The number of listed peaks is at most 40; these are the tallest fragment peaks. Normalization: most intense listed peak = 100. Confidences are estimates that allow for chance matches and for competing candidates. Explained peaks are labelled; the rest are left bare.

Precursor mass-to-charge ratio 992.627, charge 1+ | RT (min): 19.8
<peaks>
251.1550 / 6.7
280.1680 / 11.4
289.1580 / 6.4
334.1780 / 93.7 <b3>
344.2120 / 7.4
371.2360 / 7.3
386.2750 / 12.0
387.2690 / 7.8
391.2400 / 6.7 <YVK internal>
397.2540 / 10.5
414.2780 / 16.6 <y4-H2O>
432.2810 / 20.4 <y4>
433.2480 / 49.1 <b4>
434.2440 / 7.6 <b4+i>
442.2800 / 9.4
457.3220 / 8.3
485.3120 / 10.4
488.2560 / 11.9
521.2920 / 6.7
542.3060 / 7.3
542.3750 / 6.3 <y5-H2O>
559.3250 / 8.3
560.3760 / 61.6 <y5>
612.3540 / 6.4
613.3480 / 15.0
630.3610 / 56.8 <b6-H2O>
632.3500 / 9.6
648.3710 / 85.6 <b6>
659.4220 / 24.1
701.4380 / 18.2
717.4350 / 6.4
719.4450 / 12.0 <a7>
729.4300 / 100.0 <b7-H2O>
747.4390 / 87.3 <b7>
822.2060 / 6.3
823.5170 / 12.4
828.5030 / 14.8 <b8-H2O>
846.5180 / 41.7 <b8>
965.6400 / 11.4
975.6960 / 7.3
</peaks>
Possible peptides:
1. GIYVKSVVK - 99%
PTMs: none | Elemental formula: C47H81N11O12 | Cleavages seen: 6 of 8 | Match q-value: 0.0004 | From protein: Afadin (AFDN, P55196) | Taxon: Homo sapiens

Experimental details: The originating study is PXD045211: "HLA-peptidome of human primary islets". The sample derives from Homo sapiens. Conditions of this sample: material: pancreatic islets; clinical group: non-diabetic donor; treatment: none (untreated); extract: HLA class I-bound peptides (W6/32 immunoprecipitation). No protease was added before measurement. For these measurements the instrument was timsTOF SCP.